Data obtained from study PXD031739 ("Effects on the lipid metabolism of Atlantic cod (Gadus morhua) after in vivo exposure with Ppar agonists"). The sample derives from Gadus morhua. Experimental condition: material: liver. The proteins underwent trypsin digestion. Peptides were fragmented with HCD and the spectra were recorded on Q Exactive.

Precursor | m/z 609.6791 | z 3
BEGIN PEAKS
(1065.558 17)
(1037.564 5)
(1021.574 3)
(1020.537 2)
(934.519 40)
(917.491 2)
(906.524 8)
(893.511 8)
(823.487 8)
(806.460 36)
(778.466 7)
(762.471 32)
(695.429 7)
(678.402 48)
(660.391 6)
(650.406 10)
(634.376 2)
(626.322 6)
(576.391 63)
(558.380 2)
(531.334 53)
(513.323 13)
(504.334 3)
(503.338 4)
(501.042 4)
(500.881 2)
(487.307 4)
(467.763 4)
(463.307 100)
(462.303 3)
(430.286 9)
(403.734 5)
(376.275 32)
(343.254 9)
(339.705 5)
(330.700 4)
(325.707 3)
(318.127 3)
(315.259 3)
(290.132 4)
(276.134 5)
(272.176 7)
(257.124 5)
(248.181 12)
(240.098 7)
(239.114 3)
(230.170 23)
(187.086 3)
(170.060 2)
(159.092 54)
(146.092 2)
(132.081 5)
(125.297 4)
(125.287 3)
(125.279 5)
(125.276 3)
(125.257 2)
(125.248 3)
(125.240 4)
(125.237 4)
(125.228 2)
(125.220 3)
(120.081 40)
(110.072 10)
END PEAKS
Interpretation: [+229.1629]-LSTFQQMWISK[+229.1629]
Confidence: 99%
Runners-up: nothing close
Elemental formula: C79[13C]8H137N17[15N]2O21S
Theoretical neutral mass: 1826.0166 Da
Mass error: -0.6 ppm
Measured neutral mass: 1826.015 Da
Termini: one end was not made by the enzyme
Order not shown by the fragments: none
Labelled peaks: imm. F at 120.081; imm. W at 159.092; cleaved tag at 230.170; QQ internal at 257.124; FQ internal at 276.134; MW-28 internal at 290.132; a1 at 315.259; MW internal at 318.127; b1 at 343.254; y1 at 376.275; b2 at 430.286; y2 at 463.307; a3 at 503.338; b3-18 at 513.323; b3 at 531.334; y3-18 at 558.380; y3 at 576.391; a4 at 650.406; b4-18 at 660.391; b4 at 678.402; y4 at 762.471; a5 at 778.466; b5 at 806.460; y5 at 893.511; a6 at 906.524; b6-17 at 917.491; b6 at 934.519; y6 at 1021.574; a7 at 1037.564; b7 at 1065.558